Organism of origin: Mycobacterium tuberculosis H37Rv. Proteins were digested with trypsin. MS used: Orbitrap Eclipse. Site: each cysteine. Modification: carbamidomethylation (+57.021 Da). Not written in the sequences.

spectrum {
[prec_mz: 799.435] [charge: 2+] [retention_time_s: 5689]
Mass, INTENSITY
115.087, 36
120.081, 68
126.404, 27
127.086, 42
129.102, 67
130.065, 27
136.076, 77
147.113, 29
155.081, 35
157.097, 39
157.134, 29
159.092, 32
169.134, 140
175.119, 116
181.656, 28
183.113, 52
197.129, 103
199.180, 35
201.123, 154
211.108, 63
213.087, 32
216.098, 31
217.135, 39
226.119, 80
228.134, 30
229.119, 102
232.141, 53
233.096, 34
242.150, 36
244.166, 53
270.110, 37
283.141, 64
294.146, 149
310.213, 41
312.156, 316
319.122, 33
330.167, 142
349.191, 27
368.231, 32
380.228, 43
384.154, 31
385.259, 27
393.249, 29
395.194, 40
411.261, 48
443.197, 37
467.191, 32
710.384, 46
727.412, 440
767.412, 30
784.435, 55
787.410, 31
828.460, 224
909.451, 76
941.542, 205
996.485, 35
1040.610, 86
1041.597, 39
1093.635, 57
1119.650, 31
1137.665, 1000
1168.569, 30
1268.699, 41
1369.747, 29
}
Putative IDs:
  EVTMPVLTPGSTPLR (99%)
PTMs: none
Elemental formula: C70H120N18O22S
Calculated mass: 1596.8545 Da
Explained intensity: 67%
Bonds covered: 9 of 14
Species: Mycobacterium tuberculosis
Measured neutral mass: 1596.855 Da
Order not shown by the fragments: E1-V2, P9-T12, P13-L14
Fragment annotation:
175.119 → y1
385.259 → y3
727.412 → y7
828.460 → y8
941.542 → y9
1040.610 → y10
1137.665 → y11
1268.699 → y12
1369.747 → y13
229.119 → b2
330.167 → b3
368.231 → y3-NH3
710.384 → y7-NH3
1119.650 → y11-H2O
211.108 → b2-H2O
312.156 → b3-H2O
443.197 → b4-H2O
201.123 → a2
127.086 → internal PG-CO
155.081 → internal PG
169.134 → internal PV-CO
197.129 → internal PV
233.096 → internal TM
310.213 → internal PVL
411.261 → internal PVLT